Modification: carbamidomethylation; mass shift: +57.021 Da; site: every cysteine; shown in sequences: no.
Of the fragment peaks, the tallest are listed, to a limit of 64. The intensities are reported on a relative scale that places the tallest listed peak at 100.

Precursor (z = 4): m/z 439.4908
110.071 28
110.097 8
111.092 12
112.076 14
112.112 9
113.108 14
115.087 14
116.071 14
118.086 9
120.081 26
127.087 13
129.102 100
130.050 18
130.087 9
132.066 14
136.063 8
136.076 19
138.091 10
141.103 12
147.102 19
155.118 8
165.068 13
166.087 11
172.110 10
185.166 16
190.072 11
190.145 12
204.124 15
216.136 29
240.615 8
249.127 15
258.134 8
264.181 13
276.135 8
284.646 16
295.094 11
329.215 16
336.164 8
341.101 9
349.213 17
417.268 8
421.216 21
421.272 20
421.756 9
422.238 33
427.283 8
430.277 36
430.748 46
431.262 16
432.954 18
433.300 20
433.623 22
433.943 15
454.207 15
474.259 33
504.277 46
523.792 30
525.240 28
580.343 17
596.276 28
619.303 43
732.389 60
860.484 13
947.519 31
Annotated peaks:
m/z 732.389: y6
m/z 504.277: y4
m/z 430.748: y7²⁺
m/z 619.303: y5
m/z 474.259: y8²⁺
m/z 422.238: y7-NH3²⁺
m/z 947.519: y8
m/z 523.792: y9²⁺
m/z 110.071: imm H
m/z 525.240: b5
m/z 596.276: b6
m/z 130.050: y1-H2O
m/z 580.343: y10²⁺
m/z 454.207: b4
m/z 860.484: y7
Possible sequences:
1. STHQAAIVSKIDSRLE (prob. 99%)
Monoisotopic mass: 1753.9323 Da | Intensity explained: 38% | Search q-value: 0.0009 | Protein's organism: Homo sapiens | Stretches of unproven order: S1-Q4, S13-E16

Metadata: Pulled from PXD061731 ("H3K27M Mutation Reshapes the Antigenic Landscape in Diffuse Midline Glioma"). Sample: Homo sapiens. The study asks how the H3K27M histone mutation shapes HLA class I peptide presentation in paediatric diffuse midline glioma. Patient-derived H3K27M-mutant cell lines and isogenic lines with the mutant allele knocked out were profiled by immunopeptidomics, basal and after IFN-gamma stimulation. This subset holds the untreated BT245 parental and knockout samples, each as two acetonitrile fraction pools. Sample details: strain: BT245; material: cells; genotype: H3K27M knockout (mutant H3F3A allele disrupted); health: diffuse midline glioma, H3K27-altered; treatment: untreated; medium: tumour stem medium; extract: HLA class I immunoprecipitation (W6/32). No protease step here; the peptides were measured undigested. Run on Orbitrap Exploris 480, fragmented with HCD.